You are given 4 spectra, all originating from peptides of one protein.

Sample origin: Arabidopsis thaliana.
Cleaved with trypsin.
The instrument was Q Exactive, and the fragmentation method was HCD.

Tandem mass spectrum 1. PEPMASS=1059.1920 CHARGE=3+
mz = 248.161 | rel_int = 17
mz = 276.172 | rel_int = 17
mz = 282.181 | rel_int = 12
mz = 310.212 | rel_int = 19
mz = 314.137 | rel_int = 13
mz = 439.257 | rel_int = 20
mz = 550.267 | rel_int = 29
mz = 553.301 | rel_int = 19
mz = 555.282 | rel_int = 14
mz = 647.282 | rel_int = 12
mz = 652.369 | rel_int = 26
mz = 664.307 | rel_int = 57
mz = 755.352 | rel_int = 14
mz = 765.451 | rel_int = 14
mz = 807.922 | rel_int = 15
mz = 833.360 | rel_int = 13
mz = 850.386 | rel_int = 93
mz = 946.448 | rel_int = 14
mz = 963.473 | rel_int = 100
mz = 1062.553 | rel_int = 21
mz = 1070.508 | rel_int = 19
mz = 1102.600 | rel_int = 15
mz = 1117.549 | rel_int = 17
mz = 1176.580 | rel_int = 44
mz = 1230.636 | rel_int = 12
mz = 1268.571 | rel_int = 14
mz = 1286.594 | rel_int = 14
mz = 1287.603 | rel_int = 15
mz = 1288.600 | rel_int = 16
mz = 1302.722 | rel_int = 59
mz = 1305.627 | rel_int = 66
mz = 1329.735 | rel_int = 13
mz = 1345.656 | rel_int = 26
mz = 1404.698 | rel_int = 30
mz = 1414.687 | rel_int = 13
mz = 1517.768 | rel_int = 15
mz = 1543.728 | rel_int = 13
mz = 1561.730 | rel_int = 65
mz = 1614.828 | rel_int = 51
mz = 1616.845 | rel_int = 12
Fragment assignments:
| m/z | ion |
|---|---|
| 248.161 | y2 |
| 550.267 | y5 |
| 664.307 | y6 |
| 850.386 | y7 |
| 963.473 | y8 |
| 1062.553 | y9 |
| 1176.580 | y10 |
| 1305.627 | y11 |
| 1404.698 | y12 |
| 1517.768 | y13 |
| 1614.828 | y14 |
| 807.922 | y14^2+ |
| 276.172 | b2 |
| 1117.549 | b11 |
| 1230.636 | b12 |
| 1345.656 | b13 |
| 1561.730 | b15 |
| 647.282 | y6-NH3 |
| 833.360 | y7-NH3 |
| 946.448 | y8-NH3 |
| 1287.603 | y11-H2O |
| 1288.600 | y11-NH3 |
| 1414.687 | b14-H2O |
| 1543.728 | b15-H2O |
| 282.181 | int PLA |
| 310.212 | int PLV |
| 314.137 | int SEP |
| 439.257 | int EPLV |
| 553.301 | int PLVEN |
| 652.369 | int PLVENV |
Match: FKPLAGTDEASLDSEPLVENVLWNGNMTK, very high

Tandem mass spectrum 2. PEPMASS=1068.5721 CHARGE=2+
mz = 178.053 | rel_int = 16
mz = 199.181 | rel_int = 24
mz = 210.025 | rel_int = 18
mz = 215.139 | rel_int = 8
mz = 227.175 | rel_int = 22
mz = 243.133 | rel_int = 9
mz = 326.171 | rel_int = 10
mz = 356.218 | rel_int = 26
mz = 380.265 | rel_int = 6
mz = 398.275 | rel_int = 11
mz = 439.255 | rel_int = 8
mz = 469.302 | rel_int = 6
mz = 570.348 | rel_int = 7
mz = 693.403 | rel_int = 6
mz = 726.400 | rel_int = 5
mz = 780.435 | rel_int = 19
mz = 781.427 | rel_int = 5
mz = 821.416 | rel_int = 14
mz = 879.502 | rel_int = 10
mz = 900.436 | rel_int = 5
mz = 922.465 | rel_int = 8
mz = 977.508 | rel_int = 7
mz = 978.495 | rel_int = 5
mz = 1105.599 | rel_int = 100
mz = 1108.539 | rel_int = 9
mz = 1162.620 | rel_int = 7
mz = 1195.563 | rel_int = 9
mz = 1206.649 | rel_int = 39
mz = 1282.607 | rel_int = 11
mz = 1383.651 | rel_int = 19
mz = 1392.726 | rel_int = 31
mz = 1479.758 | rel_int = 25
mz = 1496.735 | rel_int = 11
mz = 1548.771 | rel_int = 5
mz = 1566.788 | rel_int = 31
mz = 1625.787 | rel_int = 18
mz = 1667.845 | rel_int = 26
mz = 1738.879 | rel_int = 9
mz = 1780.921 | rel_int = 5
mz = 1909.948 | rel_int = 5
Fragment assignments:
| m/z | ion |
|---|---|
| 693.403 | y6 |
| 780.435 | y7 |
| 879.502 | y8 |
| 1105.599 | y10 |
| 1206.649 | y11 |
| 1392.726 | y12 |
| 1479.758 | y13 |
| 1566.788 | y14 |
| 1667.845 | y15 |
| 1780.921 | y16 |
| 1909.948 | y17 |
| 227.175 | b2 |
| 356.218 | b3 |
| 469.302 | b4 |
| 570.348 | b5 |
| 1548.771 | y14-H2O |
| 726.400 | b7-H2O |
| 199.181 | a2 |
| 215.139 | int LT |
| 243.133 | int IE |
| 326.171 | int PEV |
Match: LIELTSSWTPEVSSFRVGK, very high

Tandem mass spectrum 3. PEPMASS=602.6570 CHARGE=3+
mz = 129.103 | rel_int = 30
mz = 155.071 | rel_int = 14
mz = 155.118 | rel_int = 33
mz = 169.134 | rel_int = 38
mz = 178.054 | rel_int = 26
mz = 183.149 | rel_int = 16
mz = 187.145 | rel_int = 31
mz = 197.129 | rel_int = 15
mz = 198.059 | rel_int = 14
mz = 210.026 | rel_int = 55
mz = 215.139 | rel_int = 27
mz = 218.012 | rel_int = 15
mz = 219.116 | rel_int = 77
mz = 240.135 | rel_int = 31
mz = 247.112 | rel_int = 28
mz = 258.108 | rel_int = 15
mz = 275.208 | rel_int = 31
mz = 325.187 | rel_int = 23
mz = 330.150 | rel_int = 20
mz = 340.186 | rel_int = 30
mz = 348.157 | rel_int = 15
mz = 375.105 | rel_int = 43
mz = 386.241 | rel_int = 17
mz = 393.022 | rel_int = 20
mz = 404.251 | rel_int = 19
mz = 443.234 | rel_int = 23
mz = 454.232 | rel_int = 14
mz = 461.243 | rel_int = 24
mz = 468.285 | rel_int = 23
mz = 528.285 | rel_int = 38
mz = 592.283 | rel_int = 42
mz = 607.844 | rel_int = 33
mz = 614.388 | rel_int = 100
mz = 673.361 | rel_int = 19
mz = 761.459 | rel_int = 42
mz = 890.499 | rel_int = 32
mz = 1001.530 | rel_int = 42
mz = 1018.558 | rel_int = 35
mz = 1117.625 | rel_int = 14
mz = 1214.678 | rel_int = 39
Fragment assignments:
| m/z | ion |
|---|---|
| 275.208 | y2 |
| 404.251 | y3 |
| 614.388 | y5 |
| 761.459 | y6 |
| 890.499 | y7 |
| 1018.558 | y8 |
| 1117.625 | y9 |
| 1214.678 | y10 |
| 607.844 | y10^2+ |
| 673.361 | y11^2+ |
| 247.112 | b2 |
| 348.157 | b3 |
| 461.243 | b4 |
| 592.283 | b5 |
| 129.103 | y1-H2O |
| 386.241 | y3-H2O |
| 1001.530 | y8-NH3 |
| 330.150 | b3-H2O |
| 443.234 | b4-H2O |
| 528.285 | b5-CH4SO |
| 219.116 | a2 |
| 169.134 | int PV-CO |
| 187.145 | int TL-CO |
| 197.129 | int PV |
| 215.139 | int TL |
| 258.108 | int QE |
| 325.187 | int PVQ |
| 340.186 | int PIE |
| 454.232 | int PVQE |
| 468.285 | int PIEK |
Match: M(+15.99)VTLMPVQEFPIEKK, very high

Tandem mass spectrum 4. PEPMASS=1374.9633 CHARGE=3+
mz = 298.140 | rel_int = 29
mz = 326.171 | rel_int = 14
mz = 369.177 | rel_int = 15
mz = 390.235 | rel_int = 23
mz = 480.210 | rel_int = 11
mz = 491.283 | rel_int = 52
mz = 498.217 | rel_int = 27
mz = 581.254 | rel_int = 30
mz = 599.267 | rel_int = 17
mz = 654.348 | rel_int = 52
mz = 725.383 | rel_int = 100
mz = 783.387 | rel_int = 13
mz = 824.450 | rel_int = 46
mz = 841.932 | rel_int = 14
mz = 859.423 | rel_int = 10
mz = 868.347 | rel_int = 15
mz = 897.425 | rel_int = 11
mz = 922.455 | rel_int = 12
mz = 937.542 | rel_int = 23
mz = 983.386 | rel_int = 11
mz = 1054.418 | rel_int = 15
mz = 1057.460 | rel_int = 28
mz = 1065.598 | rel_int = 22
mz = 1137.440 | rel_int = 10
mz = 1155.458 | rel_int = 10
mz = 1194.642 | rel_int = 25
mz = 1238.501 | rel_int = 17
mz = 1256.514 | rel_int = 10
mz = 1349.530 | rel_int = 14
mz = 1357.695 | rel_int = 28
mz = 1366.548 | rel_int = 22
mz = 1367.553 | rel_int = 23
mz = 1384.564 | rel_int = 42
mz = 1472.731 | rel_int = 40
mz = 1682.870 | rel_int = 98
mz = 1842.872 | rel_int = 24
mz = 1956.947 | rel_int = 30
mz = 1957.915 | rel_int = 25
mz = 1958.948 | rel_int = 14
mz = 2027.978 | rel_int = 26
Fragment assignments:
| m/z | ion |
|---|---|
| 390.235 | y4 |
| 491.283 | y5 |
| 654.348 | y6 |
| 725.383 | y7 |
| 824.450 | y8 |
| 937.542 | y9 |
| 1065.598 | y10 |
| 1194.642 | y11 |
| 1357.695 | y12 |
| 1472.731 | y13 |
| 1682.870 | y15 |
| 841.932 | y15^2+ |
| 1842.872 | y16 |
| 1956.947 | y17 |
| 2027.978 | y18 |
| 868.347 | b7 |
| 983.386 | b8 |
| 1054.418 | b9 |
| 1155.458 | b10 |
| 1256.514 | b11 |
| 1384.564 | b12 |
| 1137.440 | b10-H2O |
| 1238.501 | b11-H2O |
| 1366.548 | b12-H2O |
| 1367.553 | b12-NH3 |
| 298.140 | int PAE |
| 326.171 | int PID |
| 369.177 | int PAEA |
| 498.217 | int PAEAE |
| 599.267 | int PAEAET |
Match: YAQDFNEDATTQPAEAETLANC(+57.02)PIDYEQLVAYTGSVK, very high

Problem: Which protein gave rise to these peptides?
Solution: Coilin (COIL, Q8RWK8).

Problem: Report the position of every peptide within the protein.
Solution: FKPLAGTDEASLDSEPLVENVLWNGNMTK (340-368), YAQDFNEDATTQPAEAETLANCPIDYEQLVAYTGSVK (385-421), LIELTSSWTPEVSSFRVGK (430-448), MVTLMPVQEFPIEKK (458-472).

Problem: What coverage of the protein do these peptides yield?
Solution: 16% of the protein: 100 of 608 residues.